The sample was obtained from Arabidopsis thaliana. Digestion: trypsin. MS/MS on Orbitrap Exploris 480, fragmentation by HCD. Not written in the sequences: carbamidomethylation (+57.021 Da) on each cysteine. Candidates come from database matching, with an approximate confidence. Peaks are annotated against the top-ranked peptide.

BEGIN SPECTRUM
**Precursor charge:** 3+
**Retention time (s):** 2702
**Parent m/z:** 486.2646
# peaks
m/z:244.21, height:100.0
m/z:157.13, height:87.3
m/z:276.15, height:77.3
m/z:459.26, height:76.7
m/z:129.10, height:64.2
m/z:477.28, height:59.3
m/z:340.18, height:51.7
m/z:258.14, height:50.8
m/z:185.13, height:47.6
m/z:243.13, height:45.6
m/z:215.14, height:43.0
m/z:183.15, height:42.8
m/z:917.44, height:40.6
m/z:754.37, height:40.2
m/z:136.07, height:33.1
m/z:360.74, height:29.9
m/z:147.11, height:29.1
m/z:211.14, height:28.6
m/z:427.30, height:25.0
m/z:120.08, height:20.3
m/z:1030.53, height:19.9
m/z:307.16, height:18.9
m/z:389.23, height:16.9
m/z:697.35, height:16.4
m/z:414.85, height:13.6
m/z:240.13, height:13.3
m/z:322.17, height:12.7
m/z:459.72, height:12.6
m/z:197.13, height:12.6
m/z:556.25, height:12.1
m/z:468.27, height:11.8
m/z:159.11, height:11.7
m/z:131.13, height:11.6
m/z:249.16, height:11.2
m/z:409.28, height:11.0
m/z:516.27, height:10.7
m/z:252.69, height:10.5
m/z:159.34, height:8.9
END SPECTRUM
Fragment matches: 147.11 -> y1 +K; 697.35 -> y6; 754.37 -> y7 +G; 917.44 -> y8 +Y; 1030.53 -> y9 +L; 185.13 -> b2 +LA; 129.10 -> y1-H2O; 258.14 -> y2-NH3; 340.18 -> y6-H2O 2+; 157.13 -> a2; 136.07 -> immonium Y
Match: LALELYGPHTSQK
Confidence: 0.99
Modified residues: none
Formula: C66H105N17O20
Bonds covered: 6 of 12
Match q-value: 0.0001
Precursor neutral mass: 1455.772 Da
Residues whose order the peaks leave open: L1-A2, L3-E4, P8-Q12